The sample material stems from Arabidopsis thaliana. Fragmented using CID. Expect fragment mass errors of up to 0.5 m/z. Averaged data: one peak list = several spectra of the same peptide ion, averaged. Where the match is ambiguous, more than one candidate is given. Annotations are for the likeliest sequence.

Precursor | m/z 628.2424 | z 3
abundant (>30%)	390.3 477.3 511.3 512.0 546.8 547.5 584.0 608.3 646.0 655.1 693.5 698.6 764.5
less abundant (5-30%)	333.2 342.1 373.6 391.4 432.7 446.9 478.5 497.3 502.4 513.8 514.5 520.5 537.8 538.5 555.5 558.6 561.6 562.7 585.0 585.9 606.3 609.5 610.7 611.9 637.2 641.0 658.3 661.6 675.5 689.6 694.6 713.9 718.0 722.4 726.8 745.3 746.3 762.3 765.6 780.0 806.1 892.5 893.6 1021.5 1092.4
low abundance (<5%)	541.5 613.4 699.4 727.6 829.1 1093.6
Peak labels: y3 = 333.2 | y4 = 390.3 | y5 = 477.3 | y6 = 606.3 | y7 = 693.5 | y8 = 764.5 | y13++ = 722.4 | y14++ = 780.0 | y7-H2O = 675.5 | b3-H3PO4 = 342.1 | b5-H3PO4 = 608.3 | b6-H3PO4 = 745.3 | b7-H3PO4 = 892.5 | b7-H3PO4++ = 446.9 | b8-H3PO4 = 1021.5 | b8-H3PO4++ = 511.3 | b9-H3PO4++ = 546.8 | b11-H3PO4++ = 655.1 | b12-H3PO4++ = 698.6 | b13-H3PO4++ = 726.8 | b14-H3PO4++ = 762.3 | b15-H3PO4++ = 806.1 | y4 isotope = 391.4 | y5 isotope = 478.5 | b5-H3PO4 isotope = 609.5 | y7 isotope = 694.6 | y8 isotope = 765.6
Candidate: [Acetyl]-S[Phospho]DDEHHFEASESGASK[Dimethyl]
Probability: 99%
Could also be: none
Mods: acetylation on the N-terminus, phosphorylation on S1 and dimethylation on K16 | Formula: C74H108N21O35P | Bond coverage: 8 of 15 | From protein: Eukaryotic translation initiation factor 5A-2 (ELF5A-2, Q93VP3) | Residues the ladder does not order: S1-D2, E4-E8, A14-K16